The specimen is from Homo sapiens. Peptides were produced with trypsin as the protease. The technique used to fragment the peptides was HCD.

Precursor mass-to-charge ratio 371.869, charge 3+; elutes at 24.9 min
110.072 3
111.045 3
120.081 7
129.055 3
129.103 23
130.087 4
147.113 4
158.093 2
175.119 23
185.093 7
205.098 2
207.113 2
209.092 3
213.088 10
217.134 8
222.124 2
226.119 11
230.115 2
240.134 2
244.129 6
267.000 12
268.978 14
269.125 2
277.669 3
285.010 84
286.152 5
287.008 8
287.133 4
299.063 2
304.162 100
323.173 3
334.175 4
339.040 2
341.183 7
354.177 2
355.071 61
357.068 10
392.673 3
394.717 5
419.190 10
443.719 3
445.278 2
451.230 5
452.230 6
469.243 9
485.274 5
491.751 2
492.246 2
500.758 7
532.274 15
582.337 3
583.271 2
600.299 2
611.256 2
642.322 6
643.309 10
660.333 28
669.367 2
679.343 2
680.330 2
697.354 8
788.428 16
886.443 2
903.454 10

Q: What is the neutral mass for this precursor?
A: A neutral mass of 1112.585 Da follows from (m/z − 1.00728) × 3.

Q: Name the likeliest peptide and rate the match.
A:
1) IPDKQLDER (0.99)

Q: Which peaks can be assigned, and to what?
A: 158.093: y1-NH3, 175.119: y1, 185.093: int(PD-CO), 213.088: int(PD), 244.129: int(DK), 286.152: y2-H2O, 287.133: y2-NH3, 304.162: y2, 334.175: y8+++, 341.183: int(PDK), 394.717: y6++, 419.190: y3, 443.719: y7-NH3++, 452.230: y7++, 469.243: int(PDKQ), 485.274: int(DKQL), 491.751: y8-H2O++, 492.246: y8-NH3++, 500.758: y8++, 532.274: y4, 642.322: y5-H2O, 643.309: y5-NH3, 660.333: y5, 697.354: int(PDKQLD), 788.428: y6, 903.454: y7